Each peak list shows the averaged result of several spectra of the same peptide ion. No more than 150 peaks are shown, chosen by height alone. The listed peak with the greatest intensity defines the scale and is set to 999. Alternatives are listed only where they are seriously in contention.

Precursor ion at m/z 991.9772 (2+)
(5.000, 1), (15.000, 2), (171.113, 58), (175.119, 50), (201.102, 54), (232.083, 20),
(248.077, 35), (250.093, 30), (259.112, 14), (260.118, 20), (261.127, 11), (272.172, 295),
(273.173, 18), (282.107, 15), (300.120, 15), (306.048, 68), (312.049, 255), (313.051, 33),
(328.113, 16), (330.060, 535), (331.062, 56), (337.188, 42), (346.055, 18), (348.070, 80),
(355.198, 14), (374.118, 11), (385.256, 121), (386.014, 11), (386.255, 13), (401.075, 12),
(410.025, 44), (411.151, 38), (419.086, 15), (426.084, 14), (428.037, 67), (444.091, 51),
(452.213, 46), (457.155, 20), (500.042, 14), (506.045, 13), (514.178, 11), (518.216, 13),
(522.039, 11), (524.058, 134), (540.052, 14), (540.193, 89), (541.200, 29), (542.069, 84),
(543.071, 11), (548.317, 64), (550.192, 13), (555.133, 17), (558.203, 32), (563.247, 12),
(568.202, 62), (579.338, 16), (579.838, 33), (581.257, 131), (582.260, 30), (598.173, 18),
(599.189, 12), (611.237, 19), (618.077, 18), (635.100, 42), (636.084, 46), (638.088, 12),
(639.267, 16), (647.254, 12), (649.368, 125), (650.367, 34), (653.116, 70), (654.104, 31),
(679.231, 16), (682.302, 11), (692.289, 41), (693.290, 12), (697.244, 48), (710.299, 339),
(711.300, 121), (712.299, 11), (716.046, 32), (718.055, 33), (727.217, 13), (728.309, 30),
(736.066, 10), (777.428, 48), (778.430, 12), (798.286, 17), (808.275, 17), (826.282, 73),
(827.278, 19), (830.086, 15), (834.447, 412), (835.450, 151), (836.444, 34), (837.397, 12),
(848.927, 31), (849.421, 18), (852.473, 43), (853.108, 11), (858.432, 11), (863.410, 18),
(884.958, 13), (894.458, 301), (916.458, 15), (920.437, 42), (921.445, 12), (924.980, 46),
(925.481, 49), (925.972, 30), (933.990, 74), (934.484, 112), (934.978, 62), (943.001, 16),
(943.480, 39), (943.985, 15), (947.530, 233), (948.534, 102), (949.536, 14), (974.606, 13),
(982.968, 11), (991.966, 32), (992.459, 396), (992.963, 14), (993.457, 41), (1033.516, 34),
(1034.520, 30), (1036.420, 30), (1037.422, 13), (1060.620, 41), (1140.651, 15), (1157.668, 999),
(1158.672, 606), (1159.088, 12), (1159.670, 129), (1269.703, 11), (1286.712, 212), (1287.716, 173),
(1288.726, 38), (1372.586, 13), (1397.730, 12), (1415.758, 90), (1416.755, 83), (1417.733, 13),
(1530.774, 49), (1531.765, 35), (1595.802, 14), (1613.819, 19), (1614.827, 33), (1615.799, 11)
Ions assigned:
171.113: b2
175.119: y1
272.172: y2
273.173: y2 iso1
355.198: b4-H3PO4
374.118: internal-DEE
385.256: y3
386.255: y3 iso1
548.317: y4
550.192: b5-H2O
555.133: internal-T[Phospho]DEE
568.202: b5
579.338: y10^2+
649.368: y5
650.367: y5 iso1
679.231: b6-H2O
697.244: b6
728.309: b7-H3PO4
777.428: y6
778.430: y6 iso1
798.286: a7
808.275: b7-H2O
826.282: b7
827.278: b7 iso1
834.447: y7
835.450: y7 iso1
836.444: y7 iso2
947.530: y8
948.534: y8 iso1
949.536: y8 iso2
982.968: prec-H2O^2+
991.966: prec^2+
1036.420: b9
1037.422: b9 iso1
1060.620: y9
1140.651: y10-NH3
1157.668: y10
1158.672: y10 iso1
1159.670: y10 iso2
1286.712: y11
1287.716: y11 iso1
1288.726: y11 iso2
1415.758: y12
1416.755: y12 iso1
1530.774: y13
1531.765: y13 iso1
1613.819: b15-H3PO4
1614.827: b15-H3PO4 iso1
Plausible peptides:
1. VATT[Phospho]DEEPILGQTYLPR (50%)
2. VAT[Phospho]TDEEPILGQTYLPR (45%)
Protein match: Sulfite reductase [NADPH] hemoprotein beta-component (cysI, P17846)
Position in protein: 198-214

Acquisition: The origin of the sample is Escherichia coli. Fragmented by HCD.